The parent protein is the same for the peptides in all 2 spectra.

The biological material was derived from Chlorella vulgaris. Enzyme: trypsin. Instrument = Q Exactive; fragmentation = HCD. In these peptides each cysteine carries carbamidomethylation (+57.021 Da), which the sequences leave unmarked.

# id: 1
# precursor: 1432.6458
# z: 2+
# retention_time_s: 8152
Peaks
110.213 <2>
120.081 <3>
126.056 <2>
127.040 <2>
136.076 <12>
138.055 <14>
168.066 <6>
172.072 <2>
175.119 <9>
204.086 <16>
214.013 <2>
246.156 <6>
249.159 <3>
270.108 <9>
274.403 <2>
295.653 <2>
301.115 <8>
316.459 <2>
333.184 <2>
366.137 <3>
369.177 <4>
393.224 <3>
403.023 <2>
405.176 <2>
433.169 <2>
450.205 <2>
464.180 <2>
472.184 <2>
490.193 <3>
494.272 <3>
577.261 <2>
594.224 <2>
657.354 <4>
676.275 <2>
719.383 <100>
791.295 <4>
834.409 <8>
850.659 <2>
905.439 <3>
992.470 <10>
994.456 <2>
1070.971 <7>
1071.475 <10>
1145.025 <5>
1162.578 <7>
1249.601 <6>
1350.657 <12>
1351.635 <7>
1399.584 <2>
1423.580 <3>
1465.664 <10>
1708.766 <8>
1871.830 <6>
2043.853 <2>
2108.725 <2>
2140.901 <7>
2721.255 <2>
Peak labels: 719.383 (y6), 136.076 (imm(Y)), 1350.657 (y13), 1071.475 (y20(2+)+i), 1465.664 (y14), 992.470 (y9), 175.119 (y1), 270.108 (int PGD), 1708.766 (y16), 301.115 (int NGE), 834.409 (y7), 1162.578 (y11), 1070.971 (y20(2+)), 1871.830 (y17), 1249.601 (y12), 246.156 (y2), 393.224 (y3), 905.439 (y8), 490.193 (int WDTS), 249.159 (a2), 120.081 (imm(F)), 494.272 (y4), 1399.584 (b12), 577.261 (b5), 2043.853 (y19), 433.169 (int PGDY), 172.072 (int NG)
Sequences that fit:
1) YLNGEFPGDYGWDTSGLSADPQTFAR, 99%

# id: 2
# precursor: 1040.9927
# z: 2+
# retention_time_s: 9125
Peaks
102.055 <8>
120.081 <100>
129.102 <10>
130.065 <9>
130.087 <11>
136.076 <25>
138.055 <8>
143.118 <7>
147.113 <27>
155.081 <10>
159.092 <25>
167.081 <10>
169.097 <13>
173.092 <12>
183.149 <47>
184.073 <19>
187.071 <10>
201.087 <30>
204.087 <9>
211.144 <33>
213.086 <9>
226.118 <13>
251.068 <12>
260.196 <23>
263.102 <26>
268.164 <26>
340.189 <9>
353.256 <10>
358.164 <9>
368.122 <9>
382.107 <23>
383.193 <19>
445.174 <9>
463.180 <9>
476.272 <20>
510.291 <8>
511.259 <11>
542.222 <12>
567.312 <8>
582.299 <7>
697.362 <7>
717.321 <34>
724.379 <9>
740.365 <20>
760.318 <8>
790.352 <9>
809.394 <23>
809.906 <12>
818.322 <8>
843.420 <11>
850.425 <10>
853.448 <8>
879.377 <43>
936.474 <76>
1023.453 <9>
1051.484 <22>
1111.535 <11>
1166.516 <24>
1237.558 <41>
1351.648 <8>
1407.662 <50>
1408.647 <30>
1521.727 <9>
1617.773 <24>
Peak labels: 120.081 (imm(F)), 936.474 (y8), 1407.662 (y13), 1237.558 (y11), 147.113 (y1), 268.164 (int PLG), 1166.516 (y10), 1617.773 (y15), 260.196 (y2), 809.394 (y15(2+)), 1051.484 (y9), 476.272 (y4), 184.073 (b3-H2O), 383.193 (int DPLG), 130.087 (y1-NH3), 129.102 (y1-H2O), 724.379 (y6), 102.055 (imm(E)), 567.312 (int PLGLAD)
Sequences that fit:
1) GGSFDPLGLADDPDTFSELK, 99%

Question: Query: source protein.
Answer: Chlorophyll a-b binding protein, chloroplastic (D9Q98_006051, A0A9D4Z0X1).

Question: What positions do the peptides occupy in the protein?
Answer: YLNGEFPGDYGWDTSGLSADPQTFAR (76-101), GGSFDPLGLADDPDTFSELK (195-214).

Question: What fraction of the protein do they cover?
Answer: Coverage 17% (46/267 residues).